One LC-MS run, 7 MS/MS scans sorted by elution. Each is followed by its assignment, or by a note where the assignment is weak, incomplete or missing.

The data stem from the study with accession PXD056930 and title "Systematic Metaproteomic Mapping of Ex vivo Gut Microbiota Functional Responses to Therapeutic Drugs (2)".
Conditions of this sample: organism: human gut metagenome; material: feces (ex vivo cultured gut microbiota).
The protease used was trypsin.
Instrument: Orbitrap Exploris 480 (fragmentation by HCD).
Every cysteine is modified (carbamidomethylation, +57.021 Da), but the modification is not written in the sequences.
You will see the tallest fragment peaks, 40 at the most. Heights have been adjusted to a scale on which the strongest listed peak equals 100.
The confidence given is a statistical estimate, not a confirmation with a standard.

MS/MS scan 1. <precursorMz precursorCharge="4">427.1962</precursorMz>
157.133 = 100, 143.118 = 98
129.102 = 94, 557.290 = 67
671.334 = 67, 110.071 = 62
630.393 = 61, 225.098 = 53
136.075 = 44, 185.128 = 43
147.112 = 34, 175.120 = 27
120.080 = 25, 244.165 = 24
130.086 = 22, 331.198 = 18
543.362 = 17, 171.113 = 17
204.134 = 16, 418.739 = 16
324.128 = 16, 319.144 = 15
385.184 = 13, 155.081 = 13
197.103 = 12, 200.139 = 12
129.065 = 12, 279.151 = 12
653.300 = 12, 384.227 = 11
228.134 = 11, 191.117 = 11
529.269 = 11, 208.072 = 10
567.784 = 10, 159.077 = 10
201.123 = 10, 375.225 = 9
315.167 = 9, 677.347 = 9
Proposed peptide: GIASMHCSANTDKEGK (probable, 90%)
Elemental formula: C67H112N22O26S2 | Backbone bonds with an ion: 4 of 15 | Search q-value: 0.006
Fragment annotation: 143.118 = a2+, 129.102 = y1-H2O+, 110.071 = imm H, 147.112 = y1+, 130.086 = y1-NH3+, 171.113 = b2+, 204.134 = y2+, 315.167 = y3-H2O+, 677.347 = y6+

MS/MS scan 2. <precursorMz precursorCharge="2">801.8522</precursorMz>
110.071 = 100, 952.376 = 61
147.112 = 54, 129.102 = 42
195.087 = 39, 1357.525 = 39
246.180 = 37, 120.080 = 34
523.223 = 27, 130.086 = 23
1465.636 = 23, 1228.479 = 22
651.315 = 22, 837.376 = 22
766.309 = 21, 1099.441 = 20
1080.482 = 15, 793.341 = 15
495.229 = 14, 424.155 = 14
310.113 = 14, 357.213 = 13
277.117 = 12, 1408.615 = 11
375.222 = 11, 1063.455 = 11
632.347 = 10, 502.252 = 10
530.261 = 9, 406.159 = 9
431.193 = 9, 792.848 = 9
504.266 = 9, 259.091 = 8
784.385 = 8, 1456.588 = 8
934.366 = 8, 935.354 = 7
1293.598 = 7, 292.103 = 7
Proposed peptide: HGDNVQDADFEEVK (secure, 99%)
Elemental formula: C67H99N19O27 | Backbone bonds with an ion: 11 of 13 | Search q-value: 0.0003
Fragment annotation: 110.071 = imm H, 952.376 = b9+, 147.112 = y1+, 129.102 = y1-H2O+, 195.087 = b2+, 1357.525 = b12+, 246.180 = y2+, 120.080 = imm F, 523.223 = b5+, 130.086 = y1-NH3+, 1465.636 = y13+, 1228.479 = b11+, 766.309 = b7+, 1099.441 = b10+, 1080.482 = y9+, 793.341 = prec-NH3++, 495.229 = a5+, 424.155 = b4+, 310.113 = b3+, 357.213 = y3-H2O+, 277.117 = int(FE), 1408.615 = y12+, 375.222 = y3+, 1063.455 = y9-NH3+, 406.159 = int(FEE), 792.848 = prec-H2O++, 504.266 = y4+, 259.091 = int(EE), 1456.588 = b13+, 934.366 = b9-H2O+, 935.354 = b9-NH3+, 1293.598 = y11+, 292.103 = b3-H2O+

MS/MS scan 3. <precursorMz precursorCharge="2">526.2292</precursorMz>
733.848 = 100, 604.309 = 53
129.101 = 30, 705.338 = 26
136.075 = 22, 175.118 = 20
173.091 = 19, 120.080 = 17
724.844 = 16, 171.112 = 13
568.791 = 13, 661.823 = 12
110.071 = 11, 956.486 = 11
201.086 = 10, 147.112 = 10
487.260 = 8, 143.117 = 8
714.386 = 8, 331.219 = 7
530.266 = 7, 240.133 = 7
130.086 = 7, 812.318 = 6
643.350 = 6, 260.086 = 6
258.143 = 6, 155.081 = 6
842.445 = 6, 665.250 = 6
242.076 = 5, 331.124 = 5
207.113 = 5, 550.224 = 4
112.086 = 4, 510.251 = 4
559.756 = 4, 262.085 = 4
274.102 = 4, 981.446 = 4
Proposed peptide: (pyro)-QKFDMEDR (probable, 90%)
Elemental formula: C44H66N12O16S | Backbone bonds with an ion: 4 of 7 | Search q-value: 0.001
Fragment annotation: 175.118 = y1+, 120.080 = imm F, 240.133 = b2+, 812.318 = y6+, 665.250 = y5+, 550.224 = y4+, 112.086 = imm R-NH3

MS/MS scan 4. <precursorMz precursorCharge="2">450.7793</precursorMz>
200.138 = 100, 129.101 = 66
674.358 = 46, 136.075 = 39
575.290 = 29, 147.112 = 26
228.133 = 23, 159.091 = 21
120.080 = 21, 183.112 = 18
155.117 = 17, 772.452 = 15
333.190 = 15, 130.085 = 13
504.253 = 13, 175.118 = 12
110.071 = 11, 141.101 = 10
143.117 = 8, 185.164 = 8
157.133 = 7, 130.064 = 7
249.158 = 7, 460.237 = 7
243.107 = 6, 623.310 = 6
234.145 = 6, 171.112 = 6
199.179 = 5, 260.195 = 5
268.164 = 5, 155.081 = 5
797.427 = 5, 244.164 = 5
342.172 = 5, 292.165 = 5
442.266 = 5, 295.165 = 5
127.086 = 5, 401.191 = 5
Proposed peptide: KGLDINLK (probable, 90%)
Elemental formula: C40H73N11O12 | Backbone bonds with an ion: 4 of 7 | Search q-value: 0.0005
Fragment annotation: 129.101 = y1-H2O+, 147.112 = y1+, 772.452 = y7+, 130.085 = y1-NH3+, 260.195 = y2+, 244.164 = y4++, 442.266 = prec-NH3++

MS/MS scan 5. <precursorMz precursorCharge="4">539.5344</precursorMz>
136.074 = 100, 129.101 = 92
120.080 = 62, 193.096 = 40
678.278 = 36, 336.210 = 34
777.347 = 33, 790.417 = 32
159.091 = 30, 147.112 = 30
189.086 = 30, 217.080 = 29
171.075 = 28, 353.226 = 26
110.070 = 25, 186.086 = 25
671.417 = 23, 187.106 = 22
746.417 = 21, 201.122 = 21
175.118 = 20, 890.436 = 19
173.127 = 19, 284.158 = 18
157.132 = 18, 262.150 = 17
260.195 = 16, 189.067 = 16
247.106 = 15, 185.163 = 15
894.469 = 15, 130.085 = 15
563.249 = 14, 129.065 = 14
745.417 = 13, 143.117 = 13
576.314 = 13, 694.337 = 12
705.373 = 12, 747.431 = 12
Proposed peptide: TDVYENLHAAGVVDPAKVTR (uncertain, 60%)
Fragment annotation: 136.074 = imm Y, 336.210 = y6++, 189.086 = a2+, 217.080 = b2+, 110.070 = imm H, 671.417 = y6+, 175.118 = y1+

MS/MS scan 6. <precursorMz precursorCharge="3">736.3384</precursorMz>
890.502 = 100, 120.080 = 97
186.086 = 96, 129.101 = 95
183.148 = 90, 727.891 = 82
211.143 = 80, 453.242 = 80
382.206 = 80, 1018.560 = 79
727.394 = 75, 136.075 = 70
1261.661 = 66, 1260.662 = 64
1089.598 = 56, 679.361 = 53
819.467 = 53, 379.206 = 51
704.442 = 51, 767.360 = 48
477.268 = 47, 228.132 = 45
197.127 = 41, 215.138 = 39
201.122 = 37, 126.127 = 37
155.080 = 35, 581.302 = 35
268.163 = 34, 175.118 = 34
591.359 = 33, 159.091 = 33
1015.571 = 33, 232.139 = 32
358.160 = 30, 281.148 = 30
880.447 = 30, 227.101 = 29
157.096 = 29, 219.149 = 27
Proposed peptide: GVAAFVPEWNAENCIQCNK (uncertain, 60%)
Fragment annotation: 120.080 = imm F, 129.101 = a2+, 228.132 = b3+, 159.091 = imm W, 157.096 = b2+

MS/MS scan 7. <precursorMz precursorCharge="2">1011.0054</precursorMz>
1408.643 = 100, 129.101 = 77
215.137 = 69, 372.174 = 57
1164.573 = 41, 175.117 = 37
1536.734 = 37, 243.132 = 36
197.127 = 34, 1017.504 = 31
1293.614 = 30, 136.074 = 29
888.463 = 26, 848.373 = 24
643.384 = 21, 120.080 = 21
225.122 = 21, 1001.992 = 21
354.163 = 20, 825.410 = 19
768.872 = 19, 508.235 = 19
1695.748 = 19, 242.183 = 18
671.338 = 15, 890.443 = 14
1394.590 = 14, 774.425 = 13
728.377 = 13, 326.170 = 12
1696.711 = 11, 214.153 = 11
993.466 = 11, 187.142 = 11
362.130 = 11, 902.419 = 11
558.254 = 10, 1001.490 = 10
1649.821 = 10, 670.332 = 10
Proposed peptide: EIELKDEFENMGAQLVR (secure, 99%)
Elemental formula: C87H141N23O30S | Backbone bonds with an ion: 11 of 16 | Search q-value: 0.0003
Fragment annotation: 1408.643 = y12+, 215.137 = a2+, 372.174 = b3+, 1164.573 = y10+, 175.117 = y1+, 1536.734 = y13+, 243.132 = b2+, 1017.504 = y9+, 1293.614 = y11+, 888.463 = y8+, 643.384 = y6+, 120.080 = imm F, 225.122 = b2-H2O+, 1001.992 = prec-H2O++, 354.163 = b3-H2O+, 825.410 = y14++, 768.872 = y13++, 242.183 = int(LK), 774.425 = y7+, 728.377 = b6+, 1649.821 = y14+